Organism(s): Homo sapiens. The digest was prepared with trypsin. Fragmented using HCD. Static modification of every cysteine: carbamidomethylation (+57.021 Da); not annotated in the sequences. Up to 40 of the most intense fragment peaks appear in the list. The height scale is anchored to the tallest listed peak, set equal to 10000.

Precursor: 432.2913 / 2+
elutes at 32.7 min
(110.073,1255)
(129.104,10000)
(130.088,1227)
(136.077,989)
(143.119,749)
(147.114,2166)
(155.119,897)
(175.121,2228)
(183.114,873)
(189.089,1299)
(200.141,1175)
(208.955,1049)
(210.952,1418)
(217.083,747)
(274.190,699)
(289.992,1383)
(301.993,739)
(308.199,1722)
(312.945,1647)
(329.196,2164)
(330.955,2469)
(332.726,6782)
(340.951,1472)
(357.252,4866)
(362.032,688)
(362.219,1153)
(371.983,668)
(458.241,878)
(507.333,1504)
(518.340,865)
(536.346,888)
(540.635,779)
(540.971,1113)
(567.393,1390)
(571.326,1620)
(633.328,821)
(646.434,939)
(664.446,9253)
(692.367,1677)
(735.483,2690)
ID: KAPPIPLK [almost certain]
Modifications: none
Molecular formula: C42H74N10O9
Explained intensity: 58%
Cleavages seen: 5 of 7
Protein: MAX gene-associated protein (MGA, Q8IWI9)
Taxon: Homo sapiens
Observed mass: 862.568 Da
Residues the ladder does not order: P4-I5, P6-L7
Peak labels: 129.104 (y1-H2O), 130.088 (y1-NH3), 147.114 (y1), 183.114 (b2-NH3), 200.141 (b2), 308.199 (internal PPI), 332.726 (y6^2), 357.252 (y3), 507.333 (b5), 518.340 (internal PPIPL), 567.393 (y5), 664.446 (y6), 735.483 (y7)